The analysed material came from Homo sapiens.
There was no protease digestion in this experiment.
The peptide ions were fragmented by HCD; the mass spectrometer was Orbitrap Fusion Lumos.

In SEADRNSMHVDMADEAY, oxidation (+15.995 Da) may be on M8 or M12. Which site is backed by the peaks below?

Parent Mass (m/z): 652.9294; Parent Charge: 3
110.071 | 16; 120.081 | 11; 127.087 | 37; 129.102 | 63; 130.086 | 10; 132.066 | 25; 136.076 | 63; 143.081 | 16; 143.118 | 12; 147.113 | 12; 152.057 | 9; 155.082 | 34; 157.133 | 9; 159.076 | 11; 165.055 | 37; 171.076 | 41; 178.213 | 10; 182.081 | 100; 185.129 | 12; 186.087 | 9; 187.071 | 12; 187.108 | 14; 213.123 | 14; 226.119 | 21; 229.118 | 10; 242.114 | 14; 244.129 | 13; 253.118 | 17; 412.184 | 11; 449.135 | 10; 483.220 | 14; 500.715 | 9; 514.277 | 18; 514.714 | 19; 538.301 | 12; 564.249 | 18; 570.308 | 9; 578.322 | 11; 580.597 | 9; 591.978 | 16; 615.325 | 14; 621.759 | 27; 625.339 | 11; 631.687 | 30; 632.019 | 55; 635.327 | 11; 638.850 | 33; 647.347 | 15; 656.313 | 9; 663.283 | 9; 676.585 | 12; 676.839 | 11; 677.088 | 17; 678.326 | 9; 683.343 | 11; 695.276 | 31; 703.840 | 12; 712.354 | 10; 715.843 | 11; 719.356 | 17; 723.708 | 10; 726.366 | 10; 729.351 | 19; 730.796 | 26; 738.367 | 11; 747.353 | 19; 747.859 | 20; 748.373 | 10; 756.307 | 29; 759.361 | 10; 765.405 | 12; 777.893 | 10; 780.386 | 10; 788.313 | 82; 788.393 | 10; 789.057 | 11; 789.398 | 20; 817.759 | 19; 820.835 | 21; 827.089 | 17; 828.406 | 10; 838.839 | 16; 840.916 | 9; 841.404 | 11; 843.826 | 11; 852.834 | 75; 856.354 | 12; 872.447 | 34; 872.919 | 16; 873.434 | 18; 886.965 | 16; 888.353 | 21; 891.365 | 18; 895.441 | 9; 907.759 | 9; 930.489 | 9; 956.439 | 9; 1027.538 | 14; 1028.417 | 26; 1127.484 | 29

Site: M12. Peptide: SEADRNSMHVDM[Oxidation]ADEAY. Agreement with b(11)++ at 621.759, b(9) at 1028.417 and b(10) at 1127.484 is found for M12 but not for M8.

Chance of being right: 99%
Peaks accounted for:
| m/z | ion |
|---|---|
| 182.081 | y(1) |
| 253.118 | y(2) |
| 891.365 | b(8) |
| 1028.417 | b(9) |
| 514.714 | b(9)++ |
| 1127.484 | b(10) |
| 564.249 | b(10)++ |
| 621.759 | b(11)++ |
| 695.276 | b(12)++ |
| 730.796 | b(13)++ |
| 788.313 | b(14)++ |
| 852.834 | b(15)++ |
| 888.353 | b(16)++ |
| 843.826 | b(15)-H2O++ |
| 449.135 | internal DM[Oxidation]AD |
| 110.071 | immonium H |
| 136.076 | immonium Y |